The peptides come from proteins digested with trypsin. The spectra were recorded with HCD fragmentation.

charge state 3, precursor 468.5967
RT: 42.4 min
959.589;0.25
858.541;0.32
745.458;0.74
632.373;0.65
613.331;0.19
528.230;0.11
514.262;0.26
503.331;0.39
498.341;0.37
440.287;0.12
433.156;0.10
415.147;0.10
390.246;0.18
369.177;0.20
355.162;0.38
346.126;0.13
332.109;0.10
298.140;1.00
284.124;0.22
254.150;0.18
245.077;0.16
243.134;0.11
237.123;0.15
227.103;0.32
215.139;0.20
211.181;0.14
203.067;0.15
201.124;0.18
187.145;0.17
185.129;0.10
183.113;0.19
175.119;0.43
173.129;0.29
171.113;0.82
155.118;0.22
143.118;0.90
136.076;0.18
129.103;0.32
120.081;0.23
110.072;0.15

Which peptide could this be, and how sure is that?
1. LSDETLLEISKR: confident, 99%

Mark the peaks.
175.12,y_1+ +R
390.25,y_3+ +SK
503.33,y_4+ +I
632.37,y_5+ +E
745.46,y_6+ +L
858.54,y_7+ +L
959.59,y_8+ +T
201.12,b_2+ +LS
183.11,b_2-H2O+
298.14,b_3-H2O+
528.23,b_5-H2O+
173.13,a_2+
187.15,internal-TL-CO
203.07,internal-SD
215.14,internal-TL
243.13,internal-LE
245.08,internal-DE
332.11,internal-SDE
346.13,internal-DET
433.16,internal-SDET

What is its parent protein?
Hexokinase-2 (HK2, P52789, Homo sapiens), residues 31 to 42.

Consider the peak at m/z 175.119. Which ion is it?
What appears at m/z 175.119 is y_1+, namely the last residue (R), charge 1+.

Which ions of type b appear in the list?
b2.